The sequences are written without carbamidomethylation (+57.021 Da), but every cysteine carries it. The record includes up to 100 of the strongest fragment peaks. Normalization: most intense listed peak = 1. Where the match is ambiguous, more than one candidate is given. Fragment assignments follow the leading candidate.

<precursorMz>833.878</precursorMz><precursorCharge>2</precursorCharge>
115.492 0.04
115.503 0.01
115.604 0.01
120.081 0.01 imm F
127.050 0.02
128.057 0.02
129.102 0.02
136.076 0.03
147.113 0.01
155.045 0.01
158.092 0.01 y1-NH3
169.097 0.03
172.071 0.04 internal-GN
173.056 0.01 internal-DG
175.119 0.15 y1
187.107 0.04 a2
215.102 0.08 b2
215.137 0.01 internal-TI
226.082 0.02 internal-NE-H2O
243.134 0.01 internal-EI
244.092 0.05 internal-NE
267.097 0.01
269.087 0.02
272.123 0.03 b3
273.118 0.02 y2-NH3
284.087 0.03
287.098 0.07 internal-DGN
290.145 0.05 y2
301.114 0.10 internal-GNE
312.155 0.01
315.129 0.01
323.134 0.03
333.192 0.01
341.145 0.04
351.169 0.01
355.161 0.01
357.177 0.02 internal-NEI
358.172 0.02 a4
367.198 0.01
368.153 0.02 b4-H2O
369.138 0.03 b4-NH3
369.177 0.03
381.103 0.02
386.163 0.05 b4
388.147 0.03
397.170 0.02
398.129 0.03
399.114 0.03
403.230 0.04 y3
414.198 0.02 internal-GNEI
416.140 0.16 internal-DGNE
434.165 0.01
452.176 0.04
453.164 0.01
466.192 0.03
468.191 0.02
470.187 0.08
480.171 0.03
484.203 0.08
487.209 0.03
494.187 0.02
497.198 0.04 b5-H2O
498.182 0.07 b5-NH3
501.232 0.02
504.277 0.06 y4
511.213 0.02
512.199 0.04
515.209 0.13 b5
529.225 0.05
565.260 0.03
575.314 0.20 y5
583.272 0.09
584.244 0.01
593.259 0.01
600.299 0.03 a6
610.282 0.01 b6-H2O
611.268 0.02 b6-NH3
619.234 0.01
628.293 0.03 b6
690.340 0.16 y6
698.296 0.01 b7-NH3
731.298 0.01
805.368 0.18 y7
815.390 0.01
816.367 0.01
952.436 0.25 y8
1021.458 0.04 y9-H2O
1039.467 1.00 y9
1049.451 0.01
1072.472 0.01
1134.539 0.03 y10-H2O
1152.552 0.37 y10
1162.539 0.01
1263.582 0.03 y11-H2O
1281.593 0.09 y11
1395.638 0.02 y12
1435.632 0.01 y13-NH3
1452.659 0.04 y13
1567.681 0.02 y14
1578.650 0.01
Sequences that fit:
- VDGNEISFDDATIDR, probability 0.99
Modifications: none; Chemical formula: C69H107N19O29; Calculated mass: 1665.7482 Da; Bond coverage: 14 of 14; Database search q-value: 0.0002; Source protein: Uncharacterized protein (PBR_0183, D8DZX6); Residues: 533-547; Species: Segatella baroniae; Observed mass: 1665.741 Da

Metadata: Organism: Segatella baroniae B14. Sample details: strain: B14; material: cells; medium: M2-B. The digest was prepared with trypsin. How were the spectra acquired? On Q Exactive HF, using HCD.